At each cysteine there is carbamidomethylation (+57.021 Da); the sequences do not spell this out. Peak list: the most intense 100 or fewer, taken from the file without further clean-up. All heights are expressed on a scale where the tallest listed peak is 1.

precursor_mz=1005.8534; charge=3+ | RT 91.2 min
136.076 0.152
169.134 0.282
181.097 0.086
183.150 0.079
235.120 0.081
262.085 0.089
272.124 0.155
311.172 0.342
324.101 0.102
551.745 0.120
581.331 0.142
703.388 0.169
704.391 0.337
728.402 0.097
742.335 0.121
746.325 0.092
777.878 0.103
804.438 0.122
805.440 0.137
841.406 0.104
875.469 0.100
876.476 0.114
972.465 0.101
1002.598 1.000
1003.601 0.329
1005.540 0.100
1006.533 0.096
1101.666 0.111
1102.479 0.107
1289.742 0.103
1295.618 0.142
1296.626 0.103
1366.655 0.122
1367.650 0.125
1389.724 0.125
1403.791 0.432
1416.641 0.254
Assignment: YCPHALVNM[+15.9949]ISNPVNSTVPIAAEVFKK
Conf.: 0.90
Modifications: oxidation on M9
Theoretical neutral mass: 3014.5358 Da
Protein's organism: Cajanus cajan
Precursor neutral mass: 3014.538 Da
Residues whose order the peaks leave open: Y1-C2, P3-L6, N8-M9, I10-N12, P13-V14, S16-T17, P19-K27
Peaks accounted for: 1002.60 is y9 | 1403.79 is y13 | 311.17 is int(NPV) | 704.39 is y6-NH3 | 1003.60 is y9 iso1 | 1416.64 is b12 | 272.12 is int(AAE) | 136.08 is imm. Y | 581.33 is int(PIAAEV) | 742.34 is b6 | 551.75 is b9++ | 1101.67 is y10 | 1102.48 is b9 | 841.41 is b7 | 1289.74 is y12 | 324.10 is b2 | 262.09 is int(NM[+15.9949]) | 235.12 is int(PH)

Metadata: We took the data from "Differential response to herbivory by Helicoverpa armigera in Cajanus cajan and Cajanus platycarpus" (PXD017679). The sample was obtained from Cajanus cajan. Leaf proteomes of pod borer susceptible Cajanus cajan and resistant wild relative Cajanus platycarpus are compared after Helicoverpa armigera herbivory. The design likely includes control and herbivore-fed leaves at time points such as 96 h. The peptides come from proteins digested with trypsin. For these measurements the instrument was Q Exactive HF.